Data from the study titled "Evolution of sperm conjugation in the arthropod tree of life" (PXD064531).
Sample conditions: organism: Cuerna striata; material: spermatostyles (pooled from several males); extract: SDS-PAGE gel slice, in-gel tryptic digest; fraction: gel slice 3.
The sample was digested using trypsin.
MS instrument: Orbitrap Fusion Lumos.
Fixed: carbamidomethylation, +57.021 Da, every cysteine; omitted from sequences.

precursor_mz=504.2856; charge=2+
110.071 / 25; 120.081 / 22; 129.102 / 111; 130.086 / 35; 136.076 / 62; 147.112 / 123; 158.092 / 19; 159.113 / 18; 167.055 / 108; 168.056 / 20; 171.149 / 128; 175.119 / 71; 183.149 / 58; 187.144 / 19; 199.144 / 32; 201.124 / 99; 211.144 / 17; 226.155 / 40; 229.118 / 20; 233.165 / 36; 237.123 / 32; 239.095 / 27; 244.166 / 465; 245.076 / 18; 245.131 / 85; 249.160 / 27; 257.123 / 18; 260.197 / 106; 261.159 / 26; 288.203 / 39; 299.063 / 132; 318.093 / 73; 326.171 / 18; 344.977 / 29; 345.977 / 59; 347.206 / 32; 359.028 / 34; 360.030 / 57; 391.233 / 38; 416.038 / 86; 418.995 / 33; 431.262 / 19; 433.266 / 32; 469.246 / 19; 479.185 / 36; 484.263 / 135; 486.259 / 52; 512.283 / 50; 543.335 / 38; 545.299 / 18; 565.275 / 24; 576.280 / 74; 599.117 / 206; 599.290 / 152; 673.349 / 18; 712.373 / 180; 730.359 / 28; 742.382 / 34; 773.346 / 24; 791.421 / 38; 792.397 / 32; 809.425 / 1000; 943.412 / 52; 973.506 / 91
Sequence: VVPLDHATR
Posterior probability: 99%
Chemical formula: C44H74N14O13
Cleavages seen: 6 of 8
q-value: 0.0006
Source protein: Uncharacterized protein (g.26268, A0A1B6EI28)
Residues: 184-192
Neutral mass: 1006.557 Da
Peak assignments: 110.071 [imm H]; 158.092 [y1-NH3+]; 171.149 [a2+]; 175.119 [y1+]; 199.144 [b2+]; 326.171 [int(PLD)]; 347.206 [y3+]; 484.263 [y4+]; 599.290 [y5+]; 712.373 [y6+]; 791.421 [y7-H2O+]; 792.397 [y7-NH3+]; 809.425 [y7+]